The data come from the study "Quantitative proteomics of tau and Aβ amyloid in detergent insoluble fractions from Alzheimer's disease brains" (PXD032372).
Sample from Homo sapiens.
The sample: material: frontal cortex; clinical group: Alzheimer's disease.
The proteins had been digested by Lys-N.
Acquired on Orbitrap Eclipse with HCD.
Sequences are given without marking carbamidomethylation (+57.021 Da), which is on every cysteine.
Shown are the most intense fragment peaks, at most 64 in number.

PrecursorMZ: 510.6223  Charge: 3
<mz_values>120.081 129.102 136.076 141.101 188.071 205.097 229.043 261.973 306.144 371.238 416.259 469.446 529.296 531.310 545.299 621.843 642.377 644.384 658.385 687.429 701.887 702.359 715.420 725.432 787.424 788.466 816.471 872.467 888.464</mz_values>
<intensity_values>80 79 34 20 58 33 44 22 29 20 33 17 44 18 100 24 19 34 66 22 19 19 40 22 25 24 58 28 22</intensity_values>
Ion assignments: 416.259 (y3), 545.299 (y4), 658.385 (y5), 787.424 (y6), 888.464 (y7), 529.296 (b5), 642.377 (b6), 872.467 (b8)
First choice: KLESALTELEQLR (prob. 99%)
Modified residues: none
Monoisotopic mass: 1528.8461 Da
Precursor error: -0.7 ppm
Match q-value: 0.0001
Source protein: Nucleoprotein TPR (TPR, P12270)
Location: 582-594
Taxon: Homo sapiens
Stretches of unproven order: K1-A5, Q11-R13